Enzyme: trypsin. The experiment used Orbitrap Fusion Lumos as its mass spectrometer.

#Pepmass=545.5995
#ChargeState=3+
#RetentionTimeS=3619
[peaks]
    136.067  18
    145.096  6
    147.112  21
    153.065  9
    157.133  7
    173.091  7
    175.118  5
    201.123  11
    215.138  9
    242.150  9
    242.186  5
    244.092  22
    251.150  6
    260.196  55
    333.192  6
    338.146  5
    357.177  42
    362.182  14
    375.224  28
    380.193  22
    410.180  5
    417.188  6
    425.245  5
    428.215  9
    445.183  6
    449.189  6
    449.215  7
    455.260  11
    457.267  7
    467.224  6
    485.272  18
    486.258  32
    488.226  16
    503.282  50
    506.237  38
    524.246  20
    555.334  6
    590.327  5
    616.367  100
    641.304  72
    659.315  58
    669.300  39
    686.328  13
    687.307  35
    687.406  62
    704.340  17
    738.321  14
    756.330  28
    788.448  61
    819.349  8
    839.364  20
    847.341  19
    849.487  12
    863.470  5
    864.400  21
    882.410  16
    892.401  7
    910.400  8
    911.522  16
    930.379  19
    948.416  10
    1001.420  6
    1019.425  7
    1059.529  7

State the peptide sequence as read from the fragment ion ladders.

The precursor at m/z 545.5995 with charge 3+ has a neutral mass of 1633.777 Da.

y series from the C-terminal end, starting value H2O + H+ (19.018):
y1 147.112: +128.094 = K
y2 260.196: +113.084 = L/I
y3 375.224: +115.028 = D
y4 503.282: +128.058 = Q
y5 616.367: +113.085 = L/I
y6 687.406: +71.039 = A
y7 788.448: +101.042 = T
MH+ exceeds the last y ion by 846.34, corresponding to an unread stretch

b ladder as read from the N-terminus, with a proton (1.007) as the base:
b? 380.193: +379.186 = an unread stretch
b? 467.224: +87.031 = S
b? 524.246: +57.022 = G
b? 687.307: +163.061 = Y
b? 847.341: +160.034 = C(+57.02)
b? 1019.425: +172.084 = a gap that may be A + T (this step gives no order)

The steps fix <gap 379.186>SGYC(cam)TALQDLK, where a mass stands for residues that they leave open. Read L as L or I.

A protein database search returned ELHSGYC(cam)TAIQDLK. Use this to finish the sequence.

379.186 Da is ELH, whose residues add up to 379.186.
Peptide mass: 1633.777 Da (calculated).

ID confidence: very strong, 99%
Interpreted peaks: 147.112 = y1 | 260.196 = y2 | 375.224 = y3 | 503.282 = y4 | 616.367 = y5 | 687.406 = y6 | 788.448 = y7 | 380.193 = b3 | 467.224 = b4 | 524.246 = b5 | 687.307 = b6 | 847.341 = b7 | 1019.425 = b9 | 242.186 = y2-H2O | 485.272 = y4-H2O | 486.258 = y4-NH3 | 362.182 = b3-H2O | 449.215 = b4-H2O | 506.237 = b5-H2O | 669.300 = b6-H2O | 930.379 = b8-H2O | 1001.420 = b9-H2O | 215.138 = a2 | 659.315 = a6 | 819.349 = a7 | 145.096 = internal-TA-CO | 173.091 = internal-TA | 242.150 = internal-IQ | 244.092 = internal-QD | 251.150 = internal-LH | 357.177 = internal-IQD | 428.215 = internal-AIQD | 445.183 = internal-HSGY